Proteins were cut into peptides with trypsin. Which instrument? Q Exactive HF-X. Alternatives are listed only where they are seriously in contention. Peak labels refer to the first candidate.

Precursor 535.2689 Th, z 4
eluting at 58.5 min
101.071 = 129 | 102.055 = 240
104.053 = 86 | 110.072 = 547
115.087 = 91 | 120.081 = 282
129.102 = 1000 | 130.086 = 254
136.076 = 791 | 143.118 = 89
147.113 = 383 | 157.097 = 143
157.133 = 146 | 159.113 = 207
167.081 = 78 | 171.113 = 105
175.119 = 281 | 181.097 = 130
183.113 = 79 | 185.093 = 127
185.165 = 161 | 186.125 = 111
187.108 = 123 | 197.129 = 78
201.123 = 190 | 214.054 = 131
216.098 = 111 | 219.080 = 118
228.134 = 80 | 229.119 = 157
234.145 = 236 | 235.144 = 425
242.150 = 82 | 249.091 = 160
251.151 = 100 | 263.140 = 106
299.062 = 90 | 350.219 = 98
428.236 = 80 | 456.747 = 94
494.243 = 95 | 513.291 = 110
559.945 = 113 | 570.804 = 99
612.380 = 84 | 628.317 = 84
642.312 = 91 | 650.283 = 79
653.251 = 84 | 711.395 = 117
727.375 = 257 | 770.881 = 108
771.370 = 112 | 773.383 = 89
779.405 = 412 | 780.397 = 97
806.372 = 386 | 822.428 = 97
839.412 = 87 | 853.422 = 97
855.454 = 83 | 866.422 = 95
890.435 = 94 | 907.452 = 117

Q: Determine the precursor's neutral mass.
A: 2137.046 Da, which is the difference m/z − 1.00728 multiplied by 4.

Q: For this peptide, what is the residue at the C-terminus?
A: Lysine (K).

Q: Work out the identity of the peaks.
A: [(147.113, "y1 +K"), (234.145, "y2 +S"), (727.375, "y7"), (428.236, "y8^2+ +K"), (456.747, "y9^2+ +G"), (513.291, "y10^2+ +L"), (570.804, "y11^2+ +D"), (628.317, "y12^2+ +D"), (770.881, "y15^2+ +ADV"), (839.412, "y16^2+ +H"), (559.945, "y16^3+"), (249.091, "b2 +TM(ox)"), (129.102, "y1-18"), (130.086, "y1-17"), (185.093, "b2-64"), (350.219, "int(VIH)"), (102.055, "immonium E"), (104.053, "immonium M"), (110.072, "immonium H")]

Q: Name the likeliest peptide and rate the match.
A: TM(ox)VIHADVDDLGKGGHELSK
Estimated confidence: 0.99